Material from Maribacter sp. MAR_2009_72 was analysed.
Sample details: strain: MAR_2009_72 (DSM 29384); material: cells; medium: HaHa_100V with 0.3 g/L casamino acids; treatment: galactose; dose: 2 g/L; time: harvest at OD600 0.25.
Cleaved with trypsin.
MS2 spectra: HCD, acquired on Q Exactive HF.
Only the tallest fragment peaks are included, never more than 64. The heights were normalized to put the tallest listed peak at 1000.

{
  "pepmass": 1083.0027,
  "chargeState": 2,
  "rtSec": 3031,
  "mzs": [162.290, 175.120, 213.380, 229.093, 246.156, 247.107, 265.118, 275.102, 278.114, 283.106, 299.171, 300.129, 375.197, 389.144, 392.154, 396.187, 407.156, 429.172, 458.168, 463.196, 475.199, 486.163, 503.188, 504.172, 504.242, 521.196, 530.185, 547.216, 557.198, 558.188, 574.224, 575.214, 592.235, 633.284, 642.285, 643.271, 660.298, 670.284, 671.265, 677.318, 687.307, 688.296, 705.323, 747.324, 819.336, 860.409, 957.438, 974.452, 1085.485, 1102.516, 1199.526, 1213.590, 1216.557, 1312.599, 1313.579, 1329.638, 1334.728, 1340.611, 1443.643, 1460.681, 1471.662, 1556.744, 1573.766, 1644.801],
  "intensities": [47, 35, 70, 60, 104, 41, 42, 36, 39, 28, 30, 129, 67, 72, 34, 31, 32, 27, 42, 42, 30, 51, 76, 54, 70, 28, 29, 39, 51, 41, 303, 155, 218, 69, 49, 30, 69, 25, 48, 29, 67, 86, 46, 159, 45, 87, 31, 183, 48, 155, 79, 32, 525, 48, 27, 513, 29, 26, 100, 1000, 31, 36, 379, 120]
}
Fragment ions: [(175.120, "y1"), (229.093, "internal NN"), (246.156, "y2"), (265.118, "a2"), (275.102, "b2-H2O"), (278.114, "internal YN"), (299.171, "internal NAI"), (300.129, "internal NNA"), (375.197, "y3"), (389.144, "b3-H2O"), (392.154, "internal YNN"), (407.156, "b3"), (463.196, "internal YNNA"), (503.188, "b4-H2O"), (504.172, "b4-NH3"), (504.242, "y4"), (521.196, "b4"), (574.224, "b5-H2O"), (575.214, "b5-NH3"), (592.235, "b5"), (633.284, "y5"), (687.307, "b6-H2O"), (688.296, "b6-NH3"), (705.323, "b6"), (747.324, "y6"), (819.336, "b7-NH3"), (860.409, "y7"), (957.438, "y8-NH3"), (974.452, "y8"), (1085.485, "y9-NH3"), (1102.516, "y9"), (1199.526, "y10-NH3"), (1216.557, "y10"), (1312.599, "y11-NH3"), (1329.638, "y11"), (1443.643, "y12-NH3"), (1460.681, "y12"), (1556.744, "y13-NH3"), (1573.766, "y13"), (1644.801, "y14")]
First choice: EYNNAIMLNQNLNEEEAR [99%]
Chemical formula: C89H141N27O34S
Monoisotopic mass: 2163.9855 Da
Mass error: +2.5 ppm
Intensity explained: 85%
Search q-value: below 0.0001
From protein: Cytochrome c, mono-and diheme variants (SAMN05192540_0922, A0A1H4KGI1)
Protein positions: 133-150
Neutral mass: 2163.991 Da
Order not shown by the fragments: E1-N3